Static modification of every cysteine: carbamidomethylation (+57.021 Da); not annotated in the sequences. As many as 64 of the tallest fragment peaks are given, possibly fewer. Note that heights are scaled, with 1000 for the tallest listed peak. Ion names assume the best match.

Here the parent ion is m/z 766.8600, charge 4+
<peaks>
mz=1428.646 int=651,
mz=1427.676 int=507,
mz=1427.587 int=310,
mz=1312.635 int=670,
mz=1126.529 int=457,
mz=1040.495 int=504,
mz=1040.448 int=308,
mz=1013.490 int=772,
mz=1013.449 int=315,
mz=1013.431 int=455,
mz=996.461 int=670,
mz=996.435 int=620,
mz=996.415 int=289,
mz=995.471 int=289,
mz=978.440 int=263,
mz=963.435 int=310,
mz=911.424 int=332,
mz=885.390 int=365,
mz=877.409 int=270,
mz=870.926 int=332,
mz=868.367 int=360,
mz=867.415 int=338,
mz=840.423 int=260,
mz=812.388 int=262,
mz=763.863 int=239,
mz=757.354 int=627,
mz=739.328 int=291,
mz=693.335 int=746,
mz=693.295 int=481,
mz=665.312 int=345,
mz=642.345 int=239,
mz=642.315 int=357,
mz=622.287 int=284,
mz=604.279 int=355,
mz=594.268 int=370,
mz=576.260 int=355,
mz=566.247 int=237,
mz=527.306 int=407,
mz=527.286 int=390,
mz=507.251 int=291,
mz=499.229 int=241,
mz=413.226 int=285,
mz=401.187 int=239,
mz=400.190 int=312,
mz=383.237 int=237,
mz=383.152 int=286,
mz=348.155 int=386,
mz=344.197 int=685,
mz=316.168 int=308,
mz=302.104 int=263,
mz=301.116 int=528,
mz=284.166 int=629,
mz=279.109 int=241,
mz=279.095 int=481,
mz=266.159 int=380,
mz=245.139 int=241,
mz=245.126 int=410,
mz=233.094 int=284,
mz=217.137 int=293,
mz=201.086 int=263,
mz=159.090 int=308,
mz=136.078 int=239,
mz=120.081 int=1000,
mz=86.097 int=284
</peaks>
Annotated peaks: [(284.166, "y2 +HK"), (383.237, "y3 +V"), (527.286, "y5 +GS"), (642.315, "y6 +D"), (757.354, "y7 +D"), (885.390, "y8 +Q"), (1013.449, "y9 +Q"), (1126.529, "y10 +I"), (1312.635, "y11 +W"), (1427.676, "y12 +D"), (763.863, "y13^2+ +V"), (870.926, "y15^2+ +DV"), (963.435, "y17^2+ +NA"), (279.095, "b2 +YD"), (693.335, "b6"), (911.424, "b8 +FA"), (1040.448, "b9 +E"), (266.159, "y2-18"), (739.328, "y7-18"), (868.367, "y8-17"), (995.471, "y9-18"), (996.435, "y9-17"), (344.197, "internal-PFV"), (348.155, "internal-FAE"), (86.097, "imm. L/I"), (120.081, "imm. F"), (136.078, "imm. Y"), (159.090, "imm. W")]
Sequences that fit: {"YDAPFVFAEVNADVVDWIQQDDGSVHK": 0.99}
Chemical formula: C139H198N34O45 | Mass error: -4.6 ppm | Explained intensity: 49% | Bond coverage: 17 of 26 | Protein match: Protein-glutamine gamma-glutamyltransferase 2 (TGM2, P21980) | Residues: 388-414 | Organism: Homo sapiens

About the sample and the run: The sample material stems from Homo sapiens. Enzyme: trypsin. Acquisition instrument: TripleTOF 5600.